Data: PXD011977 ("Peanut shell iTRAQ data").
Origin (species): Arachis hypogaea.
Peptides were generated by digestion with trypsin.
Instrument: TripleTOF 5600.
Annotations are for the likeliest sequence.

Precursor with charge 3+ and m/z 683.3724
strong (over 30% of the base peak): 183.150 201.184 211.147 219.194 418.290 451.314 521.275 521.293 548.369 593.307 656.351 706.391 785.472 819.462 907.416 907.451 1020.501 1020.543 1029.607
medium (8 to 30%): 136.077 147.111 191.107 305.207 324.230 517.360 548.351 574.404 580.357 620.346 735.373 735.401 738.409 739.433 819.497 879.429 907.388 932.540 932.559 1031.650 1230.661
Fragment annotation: 324.230 = internal LPI; 521.293 = b2; 593.307 = y5; 620.346 = b3; 706.391 = y6; 735.373 = b4; 819.462 = y7; 932.559 = y8; 1029.607 = y9
Assignment: (itraq8)-SEVDNGLPIIISSPFR, probability 0.99
Modifications: an iTRAQ 8-plex tag on the N-terminus; Elemental formula: C85[13C]7H150N23[15N]O28; Matched intensity: 31%; Cleavages seen: 8 of 15; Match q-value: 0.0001; Observed mass: 2047.095 Da; Order not shown by the fragments: S1-E2, N5-L7, S12-R16